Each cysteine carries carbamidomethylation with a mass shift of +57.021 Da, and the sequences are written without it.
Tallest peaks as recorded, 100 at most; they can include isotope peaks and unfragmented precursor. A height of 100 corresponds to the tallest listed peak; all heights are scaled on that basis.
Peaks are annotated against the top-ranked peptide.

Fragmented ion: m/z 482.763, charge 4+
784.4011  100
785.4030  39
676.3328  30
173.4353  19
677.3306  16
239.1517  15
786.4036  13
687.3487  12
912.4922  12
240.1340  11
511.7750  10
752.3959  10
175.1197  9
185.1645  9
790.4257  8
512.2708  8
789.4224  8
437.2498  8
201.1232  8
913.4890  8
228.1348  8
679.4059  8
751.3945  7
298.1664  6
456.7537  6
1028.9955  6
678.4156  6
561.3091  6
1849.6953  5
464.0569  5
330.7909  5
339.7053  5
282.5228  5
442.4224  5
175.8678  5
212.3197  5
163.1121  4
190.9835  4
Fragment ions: 175.1197 is y1, 437.2498 is y3, 687.3487 is y5, 784.4011 is y6, 912.4922 is y7, 456.7537 is y7++, 561.3091 is b5, 676.3328 is b6, 789.4224 is b7, 511.7750 is y8-H2O++, 228.1348 is int(VQ), 677.3306 is b6 isotope, 785.4030 is y6 isotope, 786.4036 is y6 2nd isotope, 790.4257 is b7 isotope, 913.4890 is y7 isotope
Sequence: KVEGFDLVQKPSYYVR
Estimated probability: 99%
Mods: none; Monoisotopic mass: 1927.0203 Da; Bond coverage: 8 of 15; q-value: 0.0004; Organism: Homo sapiens; Measured neutral mass: 1927.023 Da; Stretches of unproven order: K1-F5, V8-Q9, S12-Y13, Y14-V15

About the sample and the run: The sample comes from Homo sapiens. Recorded for this sample: strain: Huh7.5; material: hepatoma cells; treatment: transfected with eYFP-ATZ; extract: GFP-Trap pull-down of eYFP-ATZ. Cleavage enzyme: trypsin. Note that fragmentation was by HCD.